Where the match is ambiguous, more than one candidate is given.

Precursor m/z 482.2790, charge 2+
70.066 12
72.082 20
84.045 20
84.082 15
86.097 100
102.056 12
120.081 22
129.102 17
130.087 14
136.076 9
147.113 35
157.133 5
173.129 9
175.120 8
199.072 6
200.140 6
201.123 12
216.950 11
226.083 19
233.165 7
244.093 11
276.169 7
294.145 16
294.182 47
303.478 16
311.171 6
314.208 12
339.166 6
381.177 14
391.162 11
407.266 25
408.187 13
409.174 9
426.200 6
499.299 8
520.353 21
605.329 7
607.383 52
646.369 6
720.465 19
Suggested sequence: ENLSLLFK
Probability correct: 99%
Precursor mass error: -0.2 ppm; Cleavages seen: 6 of 7; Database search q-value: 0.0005; Protein match: Conserved oligomeric Golgi complex subunit 6 (Cog6, Q9V564); Location: 302-309; Protein's organism: Drosophila melanogaster
Peak identities: 147.113 -> y1; 294.182 -> y2; 407.266 -> y3; 520.353 -> y4; 607.383 -> y5; 720.465 -> y6; 244.093 -> b2; 129.102 -> y1-H2O; 130.087 -> y1-NH3; 276.169 -> y2-H2O; 226.083 -> b2-H2O; 339.166 -> b3-H2O; 426.200 -> b4-H2O; 102.056 -> a1; 173.129 -> LS-CO internal; 201.123 -> LS internal; 314.208 -> LSL internal; 84.045 -> E-H2O immonium; 84.082 -> K-NH3 immonium; 86.097 -> L/I immonium; 120.081 -> F immonium

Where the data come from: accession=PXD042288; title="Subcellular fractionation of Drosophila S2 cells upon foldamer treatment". Sample from Drosophila melanogaster. Recorded for this sample: material: cultured cells; medium: Schneider's Drosophila medium; time: 48 h. Digestion of the proteins employed trypsin. The peptide ions were fragmented by HCD; the mass spectrometer was Q Exactive HF.